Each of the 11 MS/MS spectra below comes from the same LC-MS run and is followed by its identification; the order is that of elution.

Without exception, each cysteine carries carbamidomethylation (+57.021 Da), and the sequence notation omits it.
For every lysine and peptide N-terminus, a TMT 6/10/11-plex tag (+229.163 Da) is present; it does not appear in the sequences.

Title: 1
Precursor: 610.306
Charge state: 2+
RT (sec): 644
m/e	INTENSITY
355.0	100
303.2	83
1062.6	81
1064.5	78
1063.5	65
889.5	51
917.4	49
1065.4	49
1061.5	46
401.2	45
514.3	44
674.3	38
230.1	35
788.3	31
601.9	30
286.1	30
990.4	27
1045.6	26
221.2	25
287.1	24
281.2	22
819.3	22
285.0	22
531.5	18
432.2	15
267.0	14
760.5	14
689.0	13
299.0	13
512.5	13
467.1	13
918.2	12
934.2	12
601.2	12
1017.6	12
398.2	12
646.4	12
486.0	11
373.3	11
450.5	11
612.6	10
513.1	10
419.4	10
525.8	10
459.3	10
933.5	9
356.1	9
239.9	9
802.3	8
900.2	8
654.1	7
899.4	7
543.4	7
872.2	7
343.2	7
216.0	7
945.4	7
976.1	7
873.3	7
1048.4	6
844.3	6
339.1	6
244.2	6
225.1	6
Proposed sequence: GNLCNEQR (0.99)
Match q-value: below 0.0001; Protein match: GTPase IMAP family member GIMD1 (Gimd1, E9PW74); Species: Mus musculus; Neutral mass: 1218.597 Da
Matched peaks: y2-NH3 = 286.1, y2 = 303.2, a2 = 373.3, b2 = 401.2, y3 = 432.2, y7++ = 467.1, b3 = 514.3, p-H2O++ = 601.2, a4 = 646.4, b4 = 674.3, b5 = 788.3, y6-NH3 = 802.3, y6 = 819.3, b6-H2O = 899.4, b6 = 917.4, y7 = 933.5, b7 = 1045.6

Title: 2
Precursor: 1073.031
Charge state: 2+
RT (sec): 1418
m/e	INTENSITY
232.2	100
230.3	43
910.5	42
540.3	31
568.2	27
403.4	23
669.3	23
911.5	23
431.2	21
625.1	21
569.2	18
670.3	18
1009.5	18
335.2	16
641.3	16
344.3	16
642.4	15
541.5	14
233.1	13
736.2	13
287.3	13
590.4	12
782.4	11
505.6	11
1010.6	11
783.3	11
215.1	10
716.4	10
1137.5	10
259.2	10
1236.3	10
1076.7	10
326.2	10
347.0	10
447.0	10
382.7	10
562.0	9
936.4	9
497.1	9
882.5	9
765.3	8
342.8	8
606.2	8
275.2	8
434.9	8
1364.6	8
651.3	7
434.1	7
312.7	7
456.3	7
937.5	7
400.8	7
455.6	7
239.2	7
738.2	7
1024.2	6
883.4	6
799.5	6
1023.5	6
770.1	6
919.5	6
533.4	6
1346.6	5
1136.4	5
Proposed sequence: GGSHTIQVISGCEVGSDGR (0.99)
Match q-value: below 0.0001; Neutral mass: 2144.047 Da
Matched peaks: y2-NH3 = 215.1, y2 = 232.2, a1 = 259.2, b1 = 287.3, b2-H2O = 326.2, b2 = 344.3, y3 = 347.0, a3 = 403.4, b3 = 431.2, y4 = 434.1, a4 = 540.3, b9++ = 562.0, b4 = 568.2, y6 = 590.4, a5 = 641.3, b5-H2O = 651.3, b5 = 669.3, b6 = 782.4, a7 = 882.5, b7 = 910.5, b7 iso1 = 911.5, y9-NH3 = 919.5, y9 = 936.4, b8 = 1009.5, b8 iso1 = 1010.6, y10 = 1023.5, y11 = 1136.4, y13-NH3 = 1346.6

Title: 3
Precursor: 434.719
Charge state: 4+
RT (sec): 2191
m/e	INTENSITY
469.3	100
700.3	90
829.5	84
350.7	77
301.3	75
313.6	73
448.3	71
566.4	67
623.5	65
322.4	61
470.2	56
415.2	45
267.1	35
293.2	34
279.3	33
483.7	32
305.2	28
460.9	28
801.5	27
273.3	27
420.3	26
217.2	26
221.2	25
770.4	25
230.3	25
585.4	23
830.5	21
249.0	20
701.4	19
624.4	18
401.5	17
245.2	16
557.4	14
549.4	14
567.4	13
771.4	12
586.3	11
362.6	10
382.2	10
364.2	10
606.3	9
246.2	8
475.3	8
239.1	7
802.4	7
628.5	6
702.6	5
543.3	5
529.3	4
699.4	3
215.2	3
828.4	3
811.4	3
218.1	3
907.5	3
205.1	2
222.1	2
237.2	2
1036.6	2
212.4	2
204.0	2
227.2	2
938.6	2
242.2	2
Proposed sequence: AFHDEHFGPFFR (0.99)
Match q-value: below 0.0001; Protein match: NPC1-like intracellular cholesterol transporter 1 (Npc1l1, Q6T3U4); Species: Mus musculus; Neutral mass: 1734.847 Da
Matched peaks: a1 = 273.3, b3++ = 293.2, b1 = 301.3, y2-NH3 = 305.2, y2 = 322.4, b4++ = 350.7, b5++ = 415.2, a2 = 420.3, b2 = 448.3, y3 = 469.3, b6++ = 483.7, y4-NH3 = 549.4, b7++ or a3 = 557.4, y4 = 566.4, b3 = 585.4, b3 iso1 = 586.3, y5-NH3 = 606.3, y5 = 623.5, y5 iso1 = 624.4, b4 = 700.3, b4 iso1 = 701.4, y6 = 770.4, y6 iso1 = 771.4, a5 = 801.5, b5-H2O = 811.4, b5 = 829.5, b5 iso1 = 830.5, y7 = 907.5, y8 = 1036.6

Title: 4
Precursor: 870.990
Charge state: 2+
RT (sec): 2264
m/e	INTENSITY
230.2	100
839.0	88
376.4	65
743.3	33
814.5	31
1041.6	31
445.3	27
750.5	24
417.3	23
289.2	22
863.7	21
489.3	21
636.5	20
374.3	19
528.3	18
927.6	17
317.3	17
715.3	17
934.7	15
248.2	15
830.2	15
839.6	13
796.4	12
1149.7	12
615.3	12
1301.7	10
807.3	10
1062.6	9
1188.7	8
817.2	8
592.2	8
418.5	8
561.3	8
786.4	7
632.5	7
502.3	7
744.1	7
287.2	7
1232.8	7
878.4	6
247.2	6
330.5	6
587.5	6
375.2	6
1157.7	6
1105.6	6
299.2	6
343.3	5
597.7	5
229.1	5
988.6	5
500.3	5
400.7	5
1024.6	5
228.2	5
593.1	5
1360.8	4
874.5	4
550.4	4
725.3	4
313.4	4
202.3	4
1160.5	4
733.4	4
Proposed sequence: SGAM[+15.9949]SQALNFIK (0.99)
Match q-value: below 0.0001; Protein match: Villin-1 (Vil1, Q62468); Species: Mus musculus; Neutral mass: 1739.965 Da
Matched peaks: a1 = 289.2, b1 = 317.3, b2 = 374.3, b2 iso1 = 375.2, y1 = 376.4, a3 = 417.3, b3 = 445.3, y2 = 489.3, b4 = 592.2, y3 = 636.5, y4-NH3 = 733.4, y4 = 750.5, b6 = 807.3, y5 = 863.7, b7 = 878.4, y6 = 934.7, y7 = 1062.6, b9 = 1105.6, y8 = 1149.7

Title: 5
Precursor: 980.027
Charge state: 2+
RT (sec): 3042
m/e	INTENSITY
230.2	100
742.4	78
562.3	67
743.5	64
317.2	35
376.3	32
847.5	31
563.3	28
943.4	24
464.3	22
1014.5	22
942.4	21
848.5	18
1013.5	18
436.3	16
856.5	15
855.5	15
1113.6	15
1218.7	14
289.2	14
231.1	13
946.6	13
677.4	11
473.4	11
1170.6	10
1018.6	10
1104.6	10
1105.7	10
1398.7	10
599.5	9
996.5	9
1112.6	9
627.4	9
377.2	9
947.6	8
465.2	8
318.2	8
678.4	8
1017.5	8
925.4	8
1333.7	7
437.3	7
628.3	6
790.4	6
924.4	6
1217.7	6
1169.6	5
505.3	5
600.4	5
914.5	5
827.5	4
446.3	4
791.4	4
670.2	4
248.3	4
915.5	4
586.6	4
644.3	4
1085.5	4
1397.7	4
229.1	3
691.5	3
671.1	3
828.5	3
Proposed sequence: SFYDLSAVGLDGEK (0.99)
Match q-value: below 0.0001; Protein match: Glutathione peroxidase (Gpx2, A0A0R4J111); Species: Mus musculus; Neutral mass: 1958.039 Da
Matched peaks: a1 = 289.2, b1 = 317.2, y1 = 376.3, y1 iso1 = 377.2, a2 = 436.3, b2-H2O = 446.3, b2 = 464.3, b2 iso1 = 465.2, y2 = 505.3, y3 = 562.3, y3 iso1 = 563.3, a3 = 599.5, b3 = 627.4, y4 = 677.4, b4 = 742.4, y5 = 790.4, a5 = 827.5, y6 = 847.5, y6 iso1 = 848.5, b5 = 855.5, a6 = 914.5, b6-H2O = 924.4, b6-NH3 = 925.4, b6 = 942.4, y7 = 946.6, y7 iso1 = 947.6, b7 = 1013.5, y8 = 1017.5, y9 = 1104.6, b8 = 1112.6, b9 = 1169.6, y10 = 1217.7, b11 = 1397.7

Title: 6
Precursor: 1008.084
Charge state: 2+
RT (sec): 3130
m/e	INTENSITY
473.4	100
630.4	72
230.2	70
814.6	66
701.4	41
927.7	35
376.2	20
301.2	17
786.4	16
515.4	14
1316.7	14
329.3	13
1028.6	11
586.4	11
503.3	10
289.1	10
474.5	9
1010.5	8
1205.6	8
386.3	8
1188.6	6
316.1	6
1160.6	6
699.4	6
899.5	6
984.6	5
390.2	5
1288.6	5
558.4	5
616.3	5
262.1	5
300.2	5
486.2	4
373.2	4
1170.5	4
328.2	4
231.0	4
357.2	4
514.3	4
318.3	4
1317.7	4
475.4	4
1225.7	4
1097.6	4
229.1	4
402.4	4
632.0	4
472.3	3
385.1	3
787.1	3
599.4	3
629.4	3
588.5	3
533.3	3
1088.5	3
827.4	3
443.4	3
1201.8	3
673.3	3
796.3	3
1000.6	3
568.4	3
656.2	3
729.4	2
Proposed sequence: VGEDALLTCQLLPK (0.99)
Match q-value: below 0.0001; Protein match: Butyrophilin-like protein 2 (Btnl2, O70355); Species: Mus musculus; Neutral mass: 2014.153 Da
Matched peaks: a1 = 301.2, b1 = 329.3, y1 = 376.2, b2 = 386.3, y2 = 473.4, y2 iso1 = 474.5, b3 = 515.4, y3-H2O = 568.4, y3 = 586.4, b4 = 630.4, a5 = 673.3, y4 = 699.4, b5 = 701.4, a6 = 786.4, b6 = 814.6, a7 = 899.5, b7 = 927.7, b8-H2O = 1010.5, b8 = 1028.6, b9-H2O = 1170.5, b9 = 1188.6, y8 = 1201.8, b10 = 1316.7, b10 iso1 = 1317.7

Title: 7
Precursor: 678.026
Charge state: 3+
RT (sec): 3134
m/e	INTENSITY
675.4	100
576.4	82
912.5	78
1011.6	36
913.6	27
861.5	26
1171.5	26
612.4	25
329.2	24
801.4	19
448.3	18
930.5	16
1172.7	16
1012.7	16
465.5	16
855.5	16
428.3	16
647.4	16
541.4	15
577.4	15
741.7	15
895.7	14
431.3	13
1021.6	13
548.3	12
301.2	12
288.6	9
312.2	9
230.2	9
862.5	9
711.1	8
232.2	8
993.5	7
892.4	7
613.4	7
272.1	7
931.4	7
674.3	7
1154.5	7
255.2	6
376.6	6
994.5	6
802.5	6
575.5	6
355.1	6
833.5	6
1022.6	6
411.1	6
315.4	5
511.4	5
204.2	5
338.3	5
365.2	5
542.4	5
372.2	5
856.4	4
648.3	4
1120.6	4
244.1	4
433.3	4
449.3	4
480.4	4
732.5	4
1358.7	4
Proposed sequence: AFQVWCVGNEALVGPR (0.99)
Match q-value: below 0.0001; Neutral mass: 2031.056 Da
Matched peaks: y2-NH3 = 255.2, y2 = 272.1, b1 = 301.2, y3-NH3 = 312.2, y3 = 329.2, y4 = 428.3, b5++ or b2-NH3 = 431.3, b2 = 448.3, b2 iso1 = 449.3, y5 = 541.4, y5 iso1 = 542.4, a3 = 548.3, b3 = 576.4, b3 iso1 = 577.4, y6 = 612.4, y6 iso1 = 613.4, a4 = 647.4, b4 = 675.4, b10++ = 711.1, a5 = 833.5, y8 = 855.5, y8 iso1 = 856.4, b5 = 861.5, b5 iso1 = 862.5, y9 = 912.5, y9 iso1 = 913.6, y10 = 1011.6, y10 iso1 = 1012.7, b6 = 1021.6, b6 iso1 = 1022.6, b7 = 1120.6, y11 = 1171.5, y11 iso1 = 1172.7

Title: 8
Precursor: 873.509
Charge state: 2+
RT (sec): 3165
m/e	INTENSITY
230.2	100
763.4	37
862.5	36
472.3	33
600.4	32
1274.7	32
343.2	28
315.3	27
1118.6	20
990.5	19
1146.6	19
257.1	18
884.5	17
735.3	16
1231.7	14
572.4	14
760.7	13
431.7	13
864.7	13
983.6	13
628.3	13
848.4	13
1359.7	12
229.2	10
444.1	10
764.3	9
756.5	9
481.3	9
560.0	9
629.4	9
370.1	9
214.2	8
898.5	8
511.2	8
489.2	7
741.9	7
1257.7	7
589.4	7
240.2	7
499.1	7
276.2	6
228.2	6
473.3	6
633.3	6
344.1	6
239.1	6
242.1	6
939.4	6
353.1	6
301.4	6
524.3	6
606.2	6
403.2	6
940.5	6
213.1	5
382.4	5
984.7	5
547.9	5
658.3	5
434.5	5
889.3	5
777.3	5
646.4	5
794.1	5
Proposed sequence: LEQYVQQLQIVR (0.99)
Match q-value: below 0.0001; Protein match: Polypeptide N-acetylgalactosaminyltransferase 6 (Galnt6, Q8C7U7); Species: Mus musculus; Neutral mass: 1745.003 Da
Matched peaks: y2-NH3 = 257.1, a1 = 315.3, b1 = 343.2, b2 = 472.3, b2 iso1 = 473.3, a3 = 572.4, b3 = 600.4, y5 = 628.3, y6 = 756.5, b4 = 763.4, b4 iso1 = 764.3, b5 = 862.5, p-H2O++ = 864.7, y7 = 884.5, y8 = 983.6, y8 iso1 = 984.7, b6 = 990.5, b7 = 1118.6, y9 = 1146.6, b8 = 1231.7, y10-NH3 = 1257.7, y10 = 1274.7, b9 = 1359.7

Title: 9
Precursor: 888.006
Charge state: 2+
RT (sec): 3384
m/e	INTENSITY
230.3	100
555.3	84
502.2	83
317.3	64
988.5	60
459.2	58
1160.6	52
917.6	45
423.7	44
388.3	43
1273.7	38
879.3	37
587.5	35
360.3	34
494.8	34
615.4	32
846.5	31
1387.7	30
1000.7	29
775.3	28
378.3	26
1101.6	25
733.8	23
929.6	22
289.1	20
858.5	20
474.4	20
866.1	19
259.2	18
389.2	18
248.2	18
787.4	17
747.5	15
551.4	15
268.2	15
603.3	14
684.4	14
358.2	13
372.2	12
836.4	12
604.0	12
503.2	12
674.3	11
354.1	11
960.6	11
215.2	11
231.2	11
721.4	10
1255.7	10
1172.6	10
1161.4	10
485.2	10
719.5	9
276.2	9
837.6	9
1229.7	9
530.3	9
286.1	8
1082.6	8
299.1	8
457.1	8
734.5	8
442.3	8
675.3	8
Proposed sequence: SANLCAAALATILTR (0.99)
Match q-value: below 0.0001; Protein match: Hexokinase HKDC1 (Hkdc1, Q91W97); Species: Mus musculus; Neutral mass: 1773.997 Da
Matched peaks: y2-NH3 = 259.2, y2 = 276.2, a1 = 289.1, b1 = 317.3, a2 = 360.3, y3-NH3 = 372.2, b2 = 388.3, a3 = 474.4, b3-NH3 = 485.2, b3 or y4 = 502.2, a4 = 587.5, y5 = 603.3, b4 = 615.4, y6 = 674.3, a5 = 747.5, b5 = 775.3, y7 = 787.4, b6 = 846.5, y8 = 858.5, p-H2O++ = 879.3, b7 = 917.6, y9 = 929.6, a8 = 960.6, b8 = 988.5, y10 = 1000.7, b9 = 1101.6, y11 = 1160.6, y11 iso1 = 1161.4, b10 = 1172.6, b11-H2O or y12-H2O = 1255.7, y12 = 1273.7, y13 = 1387.7

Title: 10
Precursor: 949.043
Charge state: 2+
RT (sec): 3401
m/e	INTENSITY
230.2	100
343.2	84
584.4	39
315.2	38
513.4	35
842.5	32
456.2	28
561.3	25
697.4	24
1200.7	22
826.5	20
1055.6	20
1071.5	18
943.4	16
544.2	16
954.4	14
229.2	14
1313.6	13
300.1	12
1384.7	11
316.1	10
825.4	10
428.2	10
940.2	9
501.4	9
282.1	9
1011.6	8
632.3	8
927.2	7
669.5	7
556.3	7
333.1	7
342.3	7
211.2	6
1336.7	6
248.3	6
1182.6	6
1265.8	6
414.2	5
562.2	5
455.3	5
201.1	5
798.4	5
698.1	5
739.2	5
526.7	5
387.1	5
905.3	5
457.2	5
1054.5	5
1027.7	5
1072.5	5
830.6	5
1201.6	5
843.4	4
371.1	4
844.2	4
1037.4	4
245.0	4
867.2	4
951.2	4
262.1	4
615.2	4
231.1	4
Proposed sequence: LLGALEQTPLAPMASR (0.99)
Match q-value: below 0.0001; Protein match: Myosin XVB (Myo15b, I7HPW8); Species: Mus musculus; Neutral mass: 1896.071 Da
Matched peaks: y2-NH3 = 245.0, y2 = 262.1, a1 = 315.2, y3 = 333.1, b1 = 343.2, a2 = 428.2, b2 = 456.2, b2 iso1 = 457.2, b3 = 513.4, y5-NH3 = 544.2, a4 = 556.3, y5 = 561.3, y5 iso1 = 562.2, b4 = 584.4, y6-NH3 = 615.2, y6 = 632.3, a5 = 669.5, b5 = 697.4, y8-NH3 = 825.4, b6 = 826.5, y8 = 842.5, y8 iso1 = 843.4, p-H2O++ = 940.2, y9 = 943.4, b7 = 954.4, y10-NH3 = 1054.5, b8 = 1055.6, y10 = 1071.5, y10 iso1 = 1072.5, y11-H2O = 1182.6, y11 = 1200.7, y11 iso1 = 1201.6, b10 = 1265.8, y12 = 1313.6, b11 = 1336.7, y13 = 1384.7

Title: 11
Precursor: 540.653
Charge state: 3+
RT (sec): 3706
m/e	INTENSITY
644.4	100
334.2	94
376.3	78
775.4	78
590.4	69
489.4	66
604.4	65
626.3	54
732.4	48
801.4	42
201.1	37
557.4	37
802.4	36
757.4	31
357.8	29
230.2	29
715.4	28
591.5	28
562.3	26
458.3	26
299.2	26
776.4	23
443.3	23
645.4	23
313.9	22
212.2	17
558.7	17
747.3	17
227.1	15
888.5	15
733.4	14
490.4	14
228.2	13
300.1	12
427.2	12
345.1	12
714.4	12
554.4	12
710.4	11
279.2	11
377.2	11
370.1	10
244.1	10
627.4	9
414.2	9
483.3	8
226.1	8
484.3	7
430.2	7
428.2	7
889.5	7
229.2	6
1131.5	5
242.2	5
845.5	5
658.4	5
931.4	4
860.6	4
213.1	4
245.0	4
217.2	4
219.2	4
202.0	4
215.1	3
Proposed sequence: DLVSMIQDLK (0.99)
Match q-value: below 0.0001; Neutral mass: 1618.937 Da
Matched peaks: b3++ = 279.2, b1 = 345.1, y1 = 376.3, y1 iso1 = 377.2, y5-H2O++ = 414.2, a2 = 430.2, b2 = 458.3, y2 = 489.4, y2 iso1 = 490.4, b3 = 557.4, y3 = 604.4, b4-H2O = 626.3, b4-H2O iso1 = 627.4, b4 = 644.4, b4 iso1 = 645.4, y4-H2O = 714.4, y4-NH3 = 715.4, y4 = 732.4, y4 iso1 = 733.4, b5-H2O = 757.4, b5 = 775.4, b5 iso1 = 776.4, y5 = 845.5, b6 = 888.5, b6 iso1 = 889.5, b8 = 1131.5

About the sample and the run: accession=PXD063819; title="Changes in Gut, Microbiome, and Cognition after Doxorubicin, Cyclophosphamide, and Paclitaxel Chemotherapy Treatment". This sample is of Mus musculus origin. The sample was digested using trypsin. The mass spectrometer was Orbitrap Eclipse. Low-resolution MS/MS; allow 0.5 m/z on fragment masses.